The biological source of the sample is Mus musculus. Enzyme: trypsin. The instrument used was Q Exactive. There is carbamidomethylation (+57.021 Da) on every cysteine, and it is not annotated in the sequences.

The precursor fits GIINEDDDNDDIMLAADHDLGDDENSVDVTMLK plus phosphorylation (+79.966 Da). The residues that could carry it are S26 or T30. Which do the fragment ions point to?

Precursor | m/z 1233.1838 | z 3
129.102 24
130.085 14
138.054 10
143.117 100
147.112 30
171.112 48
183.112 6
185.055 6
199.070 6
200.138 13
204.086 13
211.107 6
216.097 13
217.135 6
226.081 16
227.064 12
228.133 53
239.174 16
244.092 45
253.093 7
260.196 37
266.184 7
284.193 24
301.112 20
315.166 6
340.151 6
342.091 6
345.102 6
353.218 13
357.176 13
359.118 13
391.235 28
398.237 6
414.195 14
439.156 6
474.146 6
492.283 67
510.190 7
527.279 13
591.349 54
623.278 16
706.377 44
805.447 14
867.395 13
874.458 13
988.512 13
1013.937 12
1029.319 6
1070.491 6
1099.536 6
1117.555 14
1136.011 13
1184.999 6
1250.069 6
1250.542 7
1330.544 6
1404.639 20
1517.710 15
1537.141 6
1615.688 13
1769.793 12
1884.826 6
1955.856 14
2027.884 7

The fragment evidence, y4 at 492.283, y5 at 591.349 and y6 at 706.377, agrees with S26 but not with T30. The site is S26: GIINEDDDNDDIMLAADHDLGDDENS(ph)VDVTMLK.

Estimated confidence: 0.99
Assignments: 143.117 a2 | 492.283 y4 | 591.349 y5 | 228.133 int. IN | 171.112 b2 | 244.092 int. NE | 706.377 y6 | 260.196 y2 | 147.112 y1 | 391.235 y3 | 129.102 y1-H2O | 284.193 b3 | 226.081 int. NE-H2O | 1517.710 y14-H3PO4 | 805.447 y7 | 1117.555 y10-H3PO4 | 1955.856 y18-H3PO4 | 130.085 y1-NH3 | 200.138 int. IN-CO | 527.279 b5 | 359.118 int. NED | 216.097 int. NE-CO | 1136.011 y21-H3PO4²⁺ | 988.512 y9-H3PO4 | 357.176 int. INE | 874.458 y8-H3PO4 | 1615.688 y14 | 1769.793 y16-H3PO4 | 266.184 b3-H2O | 253.093 int. DH | 1330.544 y11 | 1884.826 y17-H3PO4 | 1250.069 y23-H3PO4²⁺ | 439.156 int. ADHD | 1537.141 y28-H3PO4²⁺ | 1184.999 y21²⁺ | 345.102 int. DDN | 398.237 b4 | 1070.491 y20-H3PO4²⁺ | 474.146 int. NEDD